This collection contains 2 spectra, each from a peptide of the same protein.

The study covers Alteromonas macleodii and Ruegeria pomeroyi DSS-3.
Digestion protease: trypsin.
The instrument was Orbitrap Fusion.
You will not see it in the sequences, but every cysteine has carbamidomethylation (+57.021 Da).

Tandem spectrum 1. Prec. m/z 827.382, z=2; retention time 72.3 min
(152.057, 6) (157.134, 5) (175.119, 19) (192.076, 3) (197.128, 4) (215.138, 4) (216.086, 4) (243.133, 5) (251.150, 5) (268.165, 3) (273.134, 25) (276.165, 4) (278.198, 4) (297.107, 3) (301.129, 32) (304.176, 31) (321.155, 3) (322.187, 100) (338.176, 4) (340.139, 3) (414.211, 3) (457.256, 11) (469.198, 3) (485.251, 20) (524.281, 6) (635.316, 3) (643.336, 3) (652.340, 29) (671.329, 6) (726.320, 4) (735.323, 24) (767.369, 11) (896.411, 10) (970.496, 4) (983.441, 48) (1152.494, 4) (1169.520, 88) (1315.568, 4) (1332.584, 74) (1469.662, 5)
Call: ALHYWSEDQSVYR
Conf.: 99%
What each peak is: a2 (157.13); y1 (175.12); int(LH) (251.15); int(HY-CO) (273.13); int(HY) (301.13); b3-H2O (304.18); y2-NH3 (321.16); b3 (322.19); int(LHY) (414.21); a4 (457.26); b4 (485.25); y4 (524.28); y5-NH3 (635.32); a5 (643.34); y5 (652.34); b5 (671.33); y11-H2O++ (726.32); y11++ (735.32); y6 (767.37); y7 (896.41); y8 (983.44); y9-NH3 (1152.49); y9 (1169.52); y10-NH3 (1315.57); y10 (1332.58)

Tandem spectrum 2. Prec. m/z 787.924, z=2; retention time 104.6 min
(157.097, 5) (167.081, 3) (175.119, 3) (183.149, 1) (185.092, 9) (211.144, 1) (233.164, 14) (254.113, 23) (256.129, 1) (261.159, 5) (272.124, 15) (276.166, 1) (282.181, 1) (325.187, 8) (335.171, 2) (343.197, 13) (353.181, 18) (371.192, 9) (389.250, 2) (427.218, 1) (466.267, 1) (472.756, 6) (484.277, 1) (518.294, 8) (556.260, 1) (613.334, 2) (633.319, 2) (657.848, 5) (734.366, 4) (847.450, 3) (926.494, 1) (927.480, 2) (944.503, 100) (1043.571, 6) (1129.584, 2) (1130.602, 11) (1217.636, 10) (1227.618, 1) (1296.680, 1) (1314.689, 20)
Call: LFPSSVPLTDELTR
Conf.: 99%
What each peak is: int(PS-CO) (157.10); int(PS-H2O) (167.08); y1 (175.12); int(PL-CO) (183.15); int(PS) (185.09); int(PL) (211.14); a2 (233.16); int(PSS-H2O) (254.11); b2 (261.16); int(PSS) (272.12); y2 (276.17); int(PSSV) (371.19); y3 (389.25); int(PLTD) (427.22); y8++ (472.76); y4 (518.29); int(PLTDE) (556.26); b6-H2O (613.33); y5 (633.32); y12++ (657.85); y6 (734.37); y7 (847.45); y8-H2O (926.49); y8-NH3 (927.48); y8 (944.50); y9 (1043.57); y10 (1130.60); y11 (1217.64); y12-H2O (1296.68); y12 (1314.69)

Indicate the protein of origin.
ErfK/YbiS/YcfS/YnhG family protein/Tat domain protein (SPO0075, Q5LWL8, Ruegeria pomeroyi).

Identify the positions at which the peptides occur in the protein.
ALHYWSEDQSVYR (87-99), LFPSSVPLTDELTR (100-113).

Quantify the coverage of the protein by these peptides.
The sequence coverage is 27 of 208 residues, equal to 13%.